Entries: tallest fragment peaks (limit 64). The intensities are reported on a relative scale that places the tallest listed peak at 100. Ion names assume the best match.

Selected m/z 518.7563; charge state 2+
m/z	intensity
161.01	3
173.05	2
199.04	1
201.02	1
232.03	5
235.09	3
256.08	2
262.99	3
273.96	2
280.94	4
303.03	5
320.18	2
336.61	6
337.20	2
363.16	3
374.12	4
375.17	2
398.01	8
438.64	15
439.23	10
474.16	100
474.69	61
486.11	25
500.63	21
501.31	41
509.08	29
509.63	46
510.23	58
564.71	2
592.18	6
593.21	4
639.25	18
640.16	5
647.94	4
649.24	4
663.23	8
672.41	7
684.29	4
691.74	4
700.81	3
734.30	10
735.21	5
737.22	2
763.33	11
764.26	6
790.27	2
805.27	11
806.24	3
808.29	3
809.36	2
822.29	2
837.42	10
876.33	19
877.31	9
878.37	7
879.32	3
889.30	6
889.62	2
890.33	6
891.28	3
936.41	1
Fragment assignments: b4-NH3 at 474.16, prec-H2O++ at 509.63, b9 at 876.33, b8 at 805.27, b7 at 734.30, b9 isotope at 877.31, b6 at 663.23, b5 at 592.18, y3 at 232.03, b7 isotope at 735.21, y4 at 303.03, y5 at 374.12, y2 at 161.01, b8 isotope at 806.24
ID: YQQATAAAAAA
Confidence: 98%
Modifications: none
Theoretical neutral mass: 1035.4985 Da
Error: -0.5 ppm
Protein match: Polyadenylate-binding protein, cytoplasmic and nuclear (PAB1, P04147)
Organism: Saccharomyces cerevisiae

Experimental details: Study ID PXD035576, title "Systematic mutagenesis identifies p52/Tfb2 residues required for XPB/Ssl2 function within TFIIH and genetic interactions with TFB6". The sample was taken from Saccharomyces cerevisiae. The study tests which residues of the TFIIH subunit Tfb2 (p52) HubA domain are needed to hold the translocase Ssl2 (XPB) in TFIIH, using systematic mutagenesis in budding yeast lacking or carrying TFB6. Experimental condition: material: Rad3-protein A immunoprecipitate (TFIIH) from whole-cell extract; medium: CSM minus leucine; extract: IgG pull-down, TEV elution, trypsin digest. Proteolytic enzyme: trypsin. Spectra were acquired on Orbitrap Eclipse. MS2 resolution: low (0.5 m/z tolerance).